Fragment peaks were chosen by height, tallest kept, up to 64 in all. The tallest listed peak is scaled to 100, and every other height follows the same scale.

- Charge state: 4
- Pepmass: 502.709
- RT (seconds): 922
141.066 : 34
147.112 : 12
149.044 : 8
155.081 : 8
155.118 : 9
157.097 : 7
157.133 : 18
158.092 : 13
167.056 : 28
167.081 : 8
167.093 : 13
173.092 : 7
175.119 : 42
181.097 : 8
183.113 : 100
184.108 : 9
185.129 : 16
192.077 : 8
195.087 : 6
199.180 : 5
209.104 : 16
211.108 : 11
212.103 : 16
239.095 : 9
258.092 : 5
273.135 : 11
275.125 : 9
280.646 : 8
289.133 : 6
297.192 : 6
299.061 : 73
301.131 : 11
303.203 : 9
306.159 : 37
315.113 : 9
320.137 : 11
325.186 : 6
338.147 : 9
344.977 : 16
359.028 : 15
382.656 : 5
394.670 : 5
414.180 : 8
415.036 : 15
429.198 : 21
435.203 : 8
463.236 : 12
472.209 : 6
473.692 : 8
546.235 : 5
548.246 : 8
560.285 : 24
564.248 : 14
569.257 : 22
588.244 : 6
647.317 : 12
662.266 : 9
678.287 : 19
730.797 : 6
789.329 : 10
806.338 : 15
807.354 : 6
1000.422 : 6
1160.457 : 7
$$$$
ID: [-17.0265]-QVEAHHYC[+57.0215]GHQNEEMR
Chance of being right: 99%
Mods: cyclisation to pyroglutamate on the N-terminus and carbamidomethylation on C8 | Theoretical neutral mass: 2006.8112 Da | Bonds covered: 12 of 15 | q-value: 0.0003 | Precursor neutral mass: 2006.807 Da
Explained peaks: 158.092 is y1-NH3, 175.119 is y1, 183.113 is a2, 211.108 is b2, 289.133 is y2-NH3, 306.159 is y2, 320.137 is internal EAH-H2O, 338.147 is internal EAH, 394.670 is y6-H2O^2, 435.203 is y3, 472.209 is y7^2, 546.235 is y4-H2O, 548.246 is b5, 564.248 is y4, 662.266 is y10^2, 678.287 is y5, 730.797 is y11^2, 789.329 is y6-NH3, 806.338 is y6, 1000.422 is y8, 1160.457 is y9

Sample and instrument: The protein sample was treated with trypsin for digestion. Fragmentation method: HCD.